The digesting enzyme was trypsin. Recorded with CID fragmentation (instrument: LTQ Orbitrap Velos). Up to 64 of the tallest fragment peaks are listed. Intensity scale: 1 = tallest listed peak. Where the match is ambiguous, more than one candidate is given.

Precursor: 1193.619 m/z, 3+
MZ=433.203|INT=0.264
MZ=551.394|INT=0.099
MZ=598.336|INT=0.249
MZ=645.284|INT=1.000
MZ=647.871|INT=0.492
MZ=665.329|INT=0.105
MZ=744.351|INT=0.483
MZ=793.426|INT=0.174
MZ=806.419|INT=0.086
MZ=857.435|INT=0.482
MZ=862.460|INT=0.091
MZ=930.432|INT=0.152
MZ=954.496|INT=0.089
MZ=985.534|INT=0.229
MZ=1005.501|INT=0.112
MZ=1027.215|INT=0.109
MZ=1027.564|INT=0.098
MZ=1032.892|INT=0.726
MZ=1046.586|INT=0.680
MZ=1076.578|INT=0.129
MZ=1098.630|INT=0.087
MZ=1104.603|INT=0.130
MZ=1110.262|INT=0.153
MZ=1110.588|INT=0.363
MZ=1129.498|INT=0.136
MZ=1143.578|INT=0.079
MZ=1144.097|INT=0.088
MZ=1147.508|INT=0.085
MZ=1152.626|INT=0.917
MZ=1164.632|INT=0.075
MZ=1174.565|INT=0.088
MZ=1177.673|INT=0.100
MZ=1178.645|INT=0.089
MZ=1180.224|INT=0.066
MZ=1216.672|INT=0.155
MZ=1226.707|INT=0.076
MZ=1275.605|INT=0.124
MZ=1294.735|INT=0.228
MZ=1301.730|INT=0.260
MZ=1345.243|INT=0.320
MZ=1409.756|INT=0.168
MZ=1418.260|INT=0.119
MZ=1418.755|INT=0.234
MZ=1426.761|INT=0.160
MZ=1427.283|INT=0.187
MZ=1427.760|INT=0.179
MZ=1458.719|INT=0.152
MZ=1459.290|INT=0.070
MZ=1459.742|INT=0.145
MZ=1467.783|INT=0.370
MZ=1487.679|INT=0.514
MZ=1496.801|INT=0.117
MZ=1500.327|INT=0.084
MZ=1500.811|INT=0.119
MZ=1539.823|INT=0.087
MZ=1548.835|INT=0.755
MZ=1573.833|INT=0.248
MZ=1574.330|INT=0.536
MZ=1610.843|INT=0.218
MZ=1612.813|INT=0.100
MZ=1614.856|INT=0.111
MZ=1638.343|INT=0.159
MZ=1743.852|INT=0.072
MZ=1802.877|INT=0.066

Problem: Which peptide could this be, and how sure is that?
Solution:
1. SYTMPFYSGLKPN[Deamidated]GVVLINSDVPIKLVPDEER: 99%

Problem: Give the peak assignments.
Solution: 645.284 [y5+], 1152.626 [y21++], 1548.835 [y28++], 1046.586 [y19++], 1574.330 [b29++ 13C], 1487.679 [b13+], 647.871 [y11++], 744.351 [y6+], 857.435 [y7+], 1467.783 [b27++], 1345.243 [y25++], 433.203 [y3+], 1301.730 [y24++], 598.336 [y10++], 1573.833 [b29++], 1418.755 [b26++ 13C], 985.534 [y8+], 1294.735 [y11+], 1610.843 [y14+], 1409.756 [y12+], 1426.761 [y26++], 1638.343 [b30++], 1216.672 [y22++], 1129.498 [b10-H2O+], 1076.578 [y29+++], 1275.605 [b11+], 1418.260 [b26++], 1496.801 [y13+], 665.329 [int. PFYSGL], 1177.673 [y10-H2O+], 551.394 [int. PIKLV], 862.460 [y15++], 1178.645 [y10-NH3+], 1144.097 [y21-NH3++], 1539.823 [y28-H2O++], 1098.630 [y9+], 1147.508 [b10+], 1500.327 [y27++], 1459.290 [b27-NH3++]